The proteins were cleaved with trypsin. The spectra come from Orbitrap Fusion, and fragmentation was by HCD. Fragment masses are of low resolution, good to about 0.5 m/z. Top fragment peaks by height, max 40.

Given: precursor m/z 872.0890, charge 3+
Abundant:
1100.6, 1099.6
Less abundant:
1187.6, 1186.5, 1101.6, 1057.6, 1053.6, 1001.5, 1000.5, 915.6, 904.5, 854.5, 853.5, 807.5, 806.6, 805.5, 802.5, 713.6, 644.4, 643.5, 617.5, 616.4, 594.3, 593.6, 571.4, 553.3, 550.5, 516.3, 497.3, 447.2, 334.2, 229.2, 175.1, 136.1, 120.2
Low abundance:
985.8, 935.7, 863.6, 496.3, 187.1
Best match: LHNMEDLFGEVMVPT[Formyl]EEVVEIR
Match confidence: 80%
Other possibilities: none found
Observed mass: 2613.245 Da
Peak assignments:
y1 +R: 175.1
y4 +VEI: 516.3
y9: 1099.6
y9++: 550.5
b4: 496.3
b7 +EDL: 853.5
b9 +FG: 1057.6
b10 +E: 1186.5
b11++ +V: 643.5
b8 or b17++: 1000.5
Imm-F: 120.2
y9 isotope: 1100.6
b10 isotope: 1187.6